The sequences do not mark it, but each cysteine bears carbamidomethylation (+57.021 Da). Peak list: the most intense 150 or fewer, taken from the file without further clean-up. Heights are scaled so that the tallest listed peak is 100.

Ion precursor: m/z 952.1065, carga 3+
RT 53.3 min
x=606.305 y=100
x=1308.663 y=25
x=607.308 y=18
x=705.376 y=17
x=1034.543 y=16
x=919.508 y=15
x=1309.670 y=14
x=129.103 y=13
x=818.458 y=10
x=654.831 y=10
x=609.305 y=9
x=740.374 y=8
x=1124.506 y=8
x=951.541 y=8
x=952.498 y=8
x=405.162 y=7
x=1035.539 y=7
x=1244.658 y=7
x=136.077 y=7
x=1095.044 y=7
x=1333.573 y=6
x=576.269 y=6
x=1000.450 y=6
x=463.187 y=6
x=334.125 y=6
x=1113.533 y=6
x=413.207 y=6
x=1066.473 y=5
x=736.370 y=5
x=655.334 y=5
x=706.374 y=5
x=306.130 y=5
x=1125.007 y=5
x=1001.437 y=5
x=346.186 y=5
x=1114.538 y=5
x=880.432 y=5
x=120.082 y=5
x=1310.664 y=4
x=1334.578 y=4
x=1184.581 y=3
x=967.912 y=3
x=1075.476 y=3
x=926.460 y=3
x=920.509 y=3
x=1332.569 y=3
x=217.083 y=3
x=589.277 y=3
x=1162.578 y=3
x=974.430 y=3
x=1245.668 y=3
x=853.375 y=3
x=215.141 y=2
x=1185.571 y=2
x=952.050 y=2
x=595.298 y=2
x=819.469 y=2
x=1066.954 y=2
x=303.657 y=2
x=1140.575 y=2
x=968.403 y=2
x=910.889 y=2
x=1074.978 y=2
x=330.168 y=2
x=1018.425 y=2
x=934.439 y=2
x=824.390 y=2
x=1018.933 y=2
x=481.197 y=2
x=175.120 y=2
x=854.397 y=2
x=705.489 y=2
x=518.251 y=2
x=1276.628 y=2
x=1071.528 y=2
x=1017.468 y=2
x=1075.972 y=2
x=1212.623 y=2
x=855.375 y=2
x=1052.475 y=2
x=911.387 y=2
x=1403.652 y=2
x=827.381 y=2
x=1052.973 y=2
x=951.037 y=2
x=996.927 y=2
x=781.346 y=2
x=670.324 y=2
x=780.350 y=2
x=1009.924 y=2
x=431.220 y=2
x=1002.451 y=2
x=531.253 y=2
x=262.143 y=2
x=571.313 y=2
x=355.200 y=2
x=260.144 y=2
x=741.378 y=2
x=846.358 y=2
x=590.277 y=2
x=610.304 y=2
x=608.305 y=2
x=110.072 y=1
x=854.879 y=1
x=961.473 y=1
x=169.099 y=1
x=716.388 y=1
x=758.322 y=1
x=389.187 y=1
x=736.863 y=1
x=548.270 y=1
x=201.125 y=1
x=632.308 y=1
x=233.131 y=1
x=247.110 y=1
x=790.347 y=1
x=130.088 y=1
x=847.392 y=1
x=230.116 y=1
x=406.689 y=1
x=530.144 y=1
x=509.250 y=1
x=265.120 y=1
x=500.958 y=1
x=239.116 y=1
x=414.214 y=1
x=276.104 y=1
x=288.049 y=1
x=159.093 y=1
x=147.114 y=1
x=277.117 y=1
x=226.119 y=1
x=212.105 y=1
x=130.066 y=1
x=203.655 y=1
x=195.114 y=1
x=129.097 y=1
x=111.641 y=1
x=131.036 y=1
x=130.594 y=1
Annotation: 175.120 y1 +R, 346.186 y3 +GN, 509.250 y4 +Y, 606.305 y5 +P, 303.657 y5^2+, 705.376 y6 +V, 818.458 y7 +L, 919.508 y8 +T, 1034.543 y9 +D, 1162.578 y10 +Q, 1276.628 y11 +N, 910.889 b14^2+, 589.277 y5-NH3, 1009.924 b16-H2O^2+, 1066.473 b17-H2O^2+, 1066.954 b17-NH3^2+, 215.141 internal TL, 217.083 internal DT, 239.116 internal TH, 330.168 internal DTL, 110.072 Imm-H, 120.082 Imm-F, 136.077 Imm-Y, 159.093 Imm-W, 590.277 y5-NH3 M+1, 607.308 y5 M+1, 706.374 y6 M+1, 911.387 b14^2+ M+1, 920.509 y8 M+1, 1035.539 y9 M+1
Top candidate: KPTHTM[+15.9949]VNCWFCNQDTLVPYGNR
Certainty: 90%
Mass error: +6.7 ppm
Source protein: Transmembrane protein 201 (TMEM201, Q5SNT2)
Residues: 40-62
Observed mass: 2853.298 Da
Stretches of unproven order: K1-C12, G21-N22

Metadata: The sample was sourced from Homo sapiens. For these spectra the fragmentation method was HCD.